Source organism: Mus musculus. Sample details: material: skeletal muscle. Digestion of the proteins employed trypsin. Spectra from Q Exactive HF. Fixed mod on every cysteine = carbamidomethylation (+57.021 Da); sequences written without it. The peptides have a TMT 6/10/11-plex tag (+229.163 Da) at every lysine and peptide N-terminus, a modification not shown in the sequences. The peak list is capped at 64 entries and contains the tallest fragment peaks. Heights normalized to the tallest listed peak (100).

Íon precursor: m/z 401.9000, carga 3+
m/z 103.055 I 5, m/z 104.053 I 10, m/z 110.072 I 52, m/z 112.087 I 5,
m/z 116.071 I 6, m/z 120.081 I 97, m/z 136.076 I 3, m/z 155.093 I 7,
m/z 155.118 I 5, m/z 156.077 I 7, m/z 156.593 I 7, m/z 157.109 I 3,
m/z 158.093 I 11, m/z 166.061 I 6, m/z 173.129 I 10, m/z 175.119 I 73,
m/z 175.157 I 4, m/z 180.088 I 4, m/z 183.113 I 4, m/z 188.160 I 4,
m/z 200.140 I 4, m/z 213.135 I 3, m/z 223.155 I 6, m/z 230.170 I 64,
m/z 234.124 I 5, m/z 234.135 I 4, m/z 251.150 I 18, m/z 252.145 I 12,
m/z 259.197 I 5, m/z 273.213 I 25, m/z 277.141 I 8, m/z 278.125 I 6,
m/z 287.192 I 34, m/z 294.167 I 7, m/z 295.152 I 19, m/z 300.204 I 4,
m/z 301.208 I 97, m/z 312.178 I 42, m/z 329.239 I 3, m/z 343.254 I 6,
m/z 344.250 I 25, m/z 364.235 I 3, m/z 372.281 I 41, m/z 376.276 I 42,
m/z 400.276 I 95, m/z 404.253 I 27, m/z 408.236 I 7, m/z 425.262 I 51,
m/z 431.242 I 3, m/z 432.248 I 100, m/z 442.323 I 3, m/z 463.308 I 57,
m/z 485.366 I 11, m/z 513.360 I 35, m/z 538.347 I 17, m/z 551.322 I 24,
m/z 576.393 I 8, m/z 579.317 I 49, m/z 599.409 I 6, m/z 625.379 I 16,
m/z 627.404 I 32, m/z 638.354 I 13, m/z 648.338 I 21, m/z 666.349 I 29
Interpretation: AMFSLLHR
P(correct): 0.90
Calculated mass: 1202.6797 Da
Precursor error: -1.3 ppm
Bond coverage: 7 of 7
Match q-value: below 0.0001
Protein: Ryanodine receptor 1 (Ryr1, E9PZQ0)
Taxon: Mus musculus
Measured neutral mass: 1202.678 Da
Residues the ladder does not order: none
Peak annotations: 104.053 [Imm-M]; 110.072 [Imm-H]; 112.087 [Imm-R-NH3]; 120.081 [Imm-F]; 156.593 [y2(2+)]; 157.109 [y1-H2O]; 158.093 [y1-NH3]; 175.119 [y1]; 213.135 [y3(2+)]; 223.155 [int(LH-CO)]; 230.170 [cleaved tag]; 251.150 [int(LH)]; 273.213 [a1]; 294.167 [y2-H2O]; 295.152 [y2-NH3]; 301.208 [b1]; 312.178 [y2]; 364.235 [int(LLH)]; 404.253 [a2]; 408.236 [y3-NH3]; 425.262 [y3]; 432.248 [b2]; 538.347 [y4]; 551.322 [a3]; 579.317 [b3]; 625.379 [y5]; 638.354 [a4]; 648.338 [b4-H2O]; 666.349 [b4]